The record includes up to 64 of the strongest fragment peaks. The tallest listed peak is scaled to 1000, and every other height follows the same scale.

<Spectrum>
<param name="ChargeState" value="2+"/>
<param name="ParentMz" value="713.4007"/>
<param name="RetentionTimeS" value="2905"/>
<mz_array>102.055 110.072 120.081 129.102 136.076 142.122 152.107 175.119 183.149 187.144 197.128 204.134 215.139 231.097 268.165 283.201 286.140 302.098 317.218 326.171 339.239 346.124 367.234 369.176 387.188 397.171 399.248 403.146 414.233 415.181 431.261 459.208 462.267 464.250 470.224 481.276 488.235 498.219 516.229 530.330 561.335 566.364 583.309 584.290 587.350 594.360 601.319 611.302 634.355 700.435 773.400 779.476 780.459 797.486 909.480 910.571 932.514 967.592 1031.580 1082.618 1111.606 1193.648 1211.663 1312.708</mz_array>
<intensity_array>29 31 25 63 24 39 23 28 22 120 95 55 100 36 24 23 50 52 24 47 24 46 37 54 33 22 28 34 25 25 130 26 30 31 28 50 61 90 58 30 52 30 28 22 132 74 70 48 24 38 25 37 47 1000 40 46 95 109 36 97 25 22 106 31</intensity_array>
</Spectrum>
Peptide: LTEDGLPLGVNLGK
Assignment confidence: 0.99
Precursor error: -0.5 ppm; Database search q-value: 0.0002; Taxon: Homo sapiens; Stretches of unproven order: G13-K14
Interpreted peaks:
| m/z | ion |
|---|---|
| 204.134 | y2 |
| 317.218 | y3 |
| 431.261 | y4 |
| 530.330 | y5 |
| 587.350 | y6 |
| 700.435 | y7 |
| 797.486 | y8 |
| 399.248 | y8^2 |
| 910.571 | y9 |
| 967.592 | y10 |
| 1082.618 | y11 |
| 1211.663 | y12 |
| 1312.708 | y13 |
| 215.139 | b2 |
| 459.208 | b4 |
| 516.229 | b5 |
| 129.102 | y1-H2O |
| 414.233 | y4-NH3 |
| 780.459 | y8-NH3 |
| 1193.648 | y12-H2O |
| 197.128 | b2-H2O |
| 326.171 | b3-H2O |
| 498.219 | b5-H2O |
| 611.302 | b6-H2O |
| 187.144 | a2 |
| 488.235 | a5 |
| 231.097 | int(TE) |
| 268.165 | int(GLP) |
| 286.140 | int(DGL) |
| 302.098 | int(EDG) |
| 346.124 | int(TED) |
| 367.234 | int(PLGV) |
| 403.146 | int(TEDG) |
| 415.181 | int(EDGL) |
| 481.276 | int(PLGVN) |
| 594.360 | int(PLGVNL) |
| 102.055 | imm(E) |

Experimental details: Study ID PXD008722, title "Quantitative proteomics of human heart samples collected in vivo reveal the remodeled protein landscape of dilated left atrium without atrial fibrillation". Organism(s): Homo sapiens. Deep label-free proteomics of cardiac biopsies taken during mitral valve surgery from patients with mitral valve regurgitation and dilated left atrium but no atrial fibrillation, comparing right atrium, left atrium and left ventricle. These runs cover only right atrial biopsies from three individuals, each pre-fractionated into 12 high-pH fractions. Sample details: material: right atrium biopsy; clinical group: mitral valve regurgitation; fraction: 7. The proteins were cleaved with trypsin. The instrument in this experiment was Q Exactive; ions were fragmented by HCD.